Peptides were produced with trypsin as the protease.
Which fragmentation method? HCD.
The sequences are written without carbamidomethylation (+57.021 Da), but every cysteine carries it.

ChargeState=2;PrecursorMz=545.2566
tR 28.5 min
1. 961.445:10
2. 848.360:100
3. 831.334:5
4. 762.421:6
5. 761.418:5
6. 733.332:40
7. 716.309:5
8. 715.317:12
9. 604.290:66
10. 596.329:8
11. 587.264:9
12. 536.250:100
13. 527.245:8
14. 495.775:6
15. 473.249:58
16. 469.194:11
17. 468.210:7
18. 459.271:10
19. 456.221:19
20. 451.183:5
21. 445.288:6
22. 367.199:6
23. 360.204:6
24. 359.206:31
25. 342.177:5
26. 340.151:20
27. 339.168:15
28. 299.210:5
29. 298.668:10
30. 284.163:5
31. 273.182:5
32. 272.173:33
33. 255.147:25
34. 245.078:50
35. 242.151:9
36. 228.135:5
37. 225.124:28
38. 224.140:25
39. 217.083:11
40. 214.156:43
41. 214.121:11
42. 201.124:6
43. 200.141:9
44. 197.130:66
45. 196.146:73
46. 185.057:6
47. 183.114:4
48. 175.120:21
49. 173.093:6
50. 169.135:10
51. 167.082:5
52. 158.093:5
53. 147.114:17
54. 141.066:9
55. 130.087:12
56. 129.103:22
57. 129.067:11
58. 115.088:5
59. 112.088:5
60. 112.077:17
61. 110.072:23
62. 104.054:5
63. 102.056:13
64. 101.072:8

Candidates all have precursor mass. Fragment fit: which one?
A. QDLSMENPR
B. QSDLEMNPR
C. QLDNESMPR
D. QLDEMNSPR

D; QLDEMNSPR.

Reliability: 0.99
Identified fragments: 175.12 -> y1+, 272.17 -> y2+, 359.21 -> y3+, 473.25 -> y4+, 604.29 -> y5+, 733.33 -> y6+, 848.36 -> y7+, 961.45 -> y8+, 242.15 -> b2+, 158.09 -> y1-NH3+, 255.15 -> y2-NH3+, 342.18 -> y3-NH3+, 456.22 -> y4-NH3+, 587.26 -> y5-NH3+, 715.32 -> y6-H2O+, 716.31 -> y6-NH3+, 831.33 -> y7-NH3+, 224.14 -> b2-H2O+, 225.12 -> b2-NH3+, 339.17 -> b3-H2O+, 340.15 -> b3-NH3+, 468.21 -> b4-H2O+, 469.19 -> b4-NH3+, 101.07 -> a1+, 214.16 -> a2+, 536.25 -> prec-H2O++, 217.08 -> int DE-CO, 245.08 -> int DE, 102.06 -> E immonium, 104.05 -> M immonium, 112.09 -> R-NH3 immonium